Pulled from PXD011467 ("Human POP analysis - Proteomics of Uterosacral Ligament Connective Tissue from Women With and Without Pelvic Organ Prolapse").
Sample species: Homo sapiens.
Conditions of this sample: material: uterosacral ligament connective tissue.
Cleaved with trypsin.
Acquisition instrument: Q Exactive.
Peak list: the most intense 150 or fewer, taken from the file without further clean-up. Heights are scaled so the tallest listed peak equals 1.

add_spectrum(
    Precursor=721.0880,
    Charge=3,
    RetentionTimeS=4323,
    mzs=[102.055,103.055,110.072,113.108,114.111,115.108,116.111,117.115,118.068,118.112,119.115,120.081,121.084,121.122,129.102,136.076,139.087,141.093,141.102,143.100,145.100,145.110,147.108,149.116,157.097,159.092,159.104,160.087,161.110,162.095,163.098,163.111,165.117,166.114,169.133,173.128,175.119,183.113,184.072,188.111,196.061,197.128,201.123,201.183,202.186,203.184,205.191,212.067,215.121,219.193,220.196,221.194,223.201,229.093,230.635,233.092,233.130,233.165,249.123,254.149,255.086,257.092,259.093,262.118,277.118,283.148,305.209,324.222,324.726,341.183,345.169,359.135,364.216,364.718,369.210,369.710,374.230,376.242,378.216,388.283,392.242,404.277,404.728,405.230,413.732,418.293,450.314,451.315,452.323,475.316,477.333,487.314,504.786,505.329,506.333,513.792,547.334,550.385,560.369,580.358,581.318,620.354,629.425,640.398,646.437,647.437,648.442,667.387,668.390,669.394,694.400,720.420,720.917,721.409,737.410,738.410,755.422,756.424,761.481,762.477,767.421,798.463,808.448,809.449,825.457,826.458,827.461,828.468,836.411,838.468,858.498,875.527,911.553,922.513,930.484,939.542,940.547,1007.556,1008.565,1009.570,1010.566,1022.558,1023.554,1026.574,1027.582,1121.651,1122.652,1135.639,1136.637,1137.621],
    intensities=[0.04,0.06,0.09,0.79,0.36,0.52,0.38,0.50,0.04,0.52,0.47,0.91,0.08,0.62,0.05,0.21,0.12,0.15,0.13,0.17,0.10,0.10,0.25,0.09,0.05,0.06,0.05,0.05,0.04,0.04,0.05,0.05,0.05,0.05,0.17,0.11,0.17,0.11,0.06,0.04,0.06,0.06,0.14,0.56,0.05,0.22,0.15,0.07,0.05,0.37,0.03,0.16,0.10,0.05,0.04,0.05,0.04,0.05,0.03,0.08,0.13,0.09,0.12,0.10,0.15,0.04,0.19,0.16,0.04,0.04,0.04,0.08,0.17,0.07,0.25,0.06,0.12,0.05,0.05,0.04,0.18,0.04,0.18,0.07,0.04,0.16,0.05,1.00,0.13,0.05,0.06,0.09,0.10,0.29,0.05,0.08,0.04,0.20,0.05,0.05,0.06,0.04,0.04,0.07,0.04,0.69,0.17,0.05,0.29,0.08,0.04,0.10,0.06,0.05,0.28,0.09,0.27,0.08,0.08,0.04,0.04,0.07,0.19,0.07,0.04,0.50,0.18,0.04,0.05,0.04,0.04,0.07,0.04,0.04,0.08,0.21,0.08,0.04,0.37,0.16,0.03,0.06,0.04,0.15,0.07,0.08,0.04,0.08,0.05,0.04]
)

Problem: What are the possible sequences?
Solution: (itraq8)-SLYSAISLFNNPVK(itraq8)
Confidence in the match: 0.99

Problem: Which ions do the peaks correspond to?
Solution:
y1: 451.32
reporter: 113.11
y3: 647.44
reporter: 121.12
reporter: 115.11
reporter: 118.11
b5: 826.46
reporter: 117.12
reporter: 119.12
reporter: 116.11
b7-H2O: 1008.57
reporter: 114.11
b2: 505.33
b3: 668.39
b4-H2O: 737.41
b4: 755.42
imm(Y): 136.08
b6: 939.54
y2: 550.39
whole tag: 305.21
b5-H2O: 808.45
b1: 392.24
b5 iso1: 827.46
y3 iso1: 648.44
internal PV-CO: 169.13
b7-H2O iso1: 1009.57
y3++: 324.22
b7: 1026.57
internal IS: 201.12
y1 iso1: 452.32
internal IS-CO: 173.13
internal IS-H2O: 183.11
internal FN: 262.12
b2-H2O: 487.31
b4-H2O iso1: 738.41
b8-H2O: 1121.65
b4 iso1: 756.42
y4: 761.48
b6 iso1: 940.55
b3 iso1: 669.39
a5: 798.46
b7 iso1: 1027.58
a3: 640.40
b5-H2O iso1: 809.45
y5: 875.53
internal PV: 197.13
a2: 477.33
internal NN: 229.09
b2 iso1: 506.33
b8-H2O iso1: 1122.65
y3++ iso1: 324.73
y3-H2O: 629.43
y5-NH3: 858.50
b5 iso2: 828.47
a6: 911.55
b7-H2O iso2: 1010.57